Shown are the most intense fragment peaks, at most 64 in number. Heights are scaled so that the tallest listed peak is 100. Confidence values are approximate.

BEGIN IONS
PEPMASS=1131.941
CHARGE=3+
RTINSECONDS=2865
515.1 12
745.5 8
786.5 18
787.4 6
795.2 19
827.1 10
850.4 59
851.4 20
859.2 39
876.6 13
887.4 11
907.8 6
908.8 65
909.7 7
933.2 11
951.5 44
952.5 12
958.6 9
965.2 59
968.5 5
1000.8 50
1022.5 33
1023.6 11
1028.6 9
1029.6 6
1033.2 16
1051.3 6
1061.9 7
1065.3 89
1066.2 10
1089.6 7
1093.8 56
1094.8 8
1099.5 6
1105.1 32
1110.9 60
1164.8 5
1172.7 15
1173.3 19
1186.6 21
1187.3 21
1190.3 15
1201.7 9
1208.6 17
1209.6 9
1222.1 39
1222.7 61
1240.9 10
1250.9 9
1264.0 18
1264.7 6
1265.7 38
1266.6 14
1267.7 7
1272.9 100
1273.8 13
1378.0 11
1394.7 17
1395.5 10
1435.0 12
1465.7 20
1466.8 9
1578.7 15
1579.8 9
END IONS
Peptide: (tmt)-INK(tmt)VDM(ox)QWVQVLAEGWATPLNGFM(ox)R - 99%
Modifications: a TMT 6/10/11-plex tag on the N-terminus, a TMT 6/10/11-plex tag on K3, oxidation on M6 and oxidation on M24
Elemental formula: C148[13C]8H243N37[15N]2O41S2
Intensity explained: 69%
Cleavages seen: 14 of 24
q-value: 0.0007
Protein's organism: Homo sapiens
Neutral mass: 3392.801 Da
Order not fixed by the main ion series: I1-D5, M6-W8, P19-L20, G22-R25
Explained peaks: 1272.9 -> b18++, 1065.3 -> b14++, 908.8 -> b11++, 965.2 -> b12++, 850.4 -> y7, 1093.8 -> b15++, 1000.8 -> b13++, 951.5 -> y8, 1222.1 -> b17++, 859.2 -> b10++, 1265.7 -> y11, 1022.5 -> y9, 1186.6 -> b16++, 1465.7 -> y13, 851.4 -> y7 isotope, 795.2 -> b9++, 1264.0 -> b18-H2O++, 1394.7 -> y12, 1208.6 -> y10, 1578.7 -> y14, 1266.6 -> y11 isotope, 515.1 -> b5++, 952.5 -> y8 isotope, 1435.0 -> b21++, 1023.6 -> y9 isotope, 1378.0 -> b20++, 1395.5 -> y12 isotope, 1466.8 -> y13 isotope, 1579.8 -> y14 isotope, 1209.6 -> y10 isotope, 1028.6 -> b5, 745.5 -> b8++, 1029.6 -> b5 isotope

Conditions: The sample was taken from Homo sapiens. Proteins were digested with trypsin. The instrument was Orbitrap Fusion Lumos, and the fragmentation method was CID. Expect fragment mass errors of up to 0.5 m/z.